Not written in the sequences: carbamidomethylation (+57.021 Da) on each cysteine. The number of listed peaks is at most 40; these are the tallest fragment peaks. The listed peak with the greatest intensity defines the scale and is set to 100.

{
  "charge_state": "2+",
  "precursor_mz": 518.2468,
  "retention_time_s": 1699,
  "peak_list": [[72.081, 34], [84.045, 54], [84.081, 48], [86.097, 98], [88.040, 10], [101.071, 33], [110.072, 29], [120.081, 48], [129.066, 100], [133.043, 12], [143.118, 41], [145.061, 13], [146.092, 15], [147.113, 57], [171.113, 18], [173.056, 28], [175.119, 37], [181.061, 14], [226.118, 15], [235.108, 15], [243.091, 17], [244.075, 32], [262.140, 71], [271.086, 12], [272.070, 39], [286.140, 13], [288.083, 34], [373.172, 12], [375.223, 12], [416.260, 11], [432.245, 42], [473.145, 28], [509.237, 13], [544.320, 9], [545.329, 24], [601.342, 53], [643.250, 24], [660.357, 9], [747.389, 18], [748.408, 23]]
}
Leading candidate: N[Deamidated]GDFGQQIR
ID confidence: 98%
PTMs: deamidation on N1
Formula: C43H66N14O16
Calculated mass: 1034.4781 Da
Share of listed intensity explained: 38%
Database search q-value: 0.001
Organism: Canis lupus
Precursor neutral mass: 1034.479 Da
Order taken from the database: N1-G2, Q7-I8
Identified fragments:
84.045 immonium Q-NH3
86.097 immonium L/I
88.040 a1
101.071 immonium Q
120.081 immonium F
145.061 a2
173.056 b2
175.119 y1
288.083 b3
416.260 y3
509.237 precursor-H2O++
544.320 y4
601.342 y5
748.408 y6

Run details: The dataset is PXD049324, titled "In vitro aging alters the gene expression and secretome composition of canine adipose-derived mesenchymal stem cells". The sample was obtained from Canis lupus familiaris. Sample conditions: strain: adipose-derived mesenchymal stem cells; material: secretome (conditioned culture medium); health: healthy donor; medium: serum-free DMEM low glucose, 48 h; extract: TCA/deoxycholate protein precipitation, trypsin digest. Digest: trypsin. These spectra were measured on Q Exactive Plus.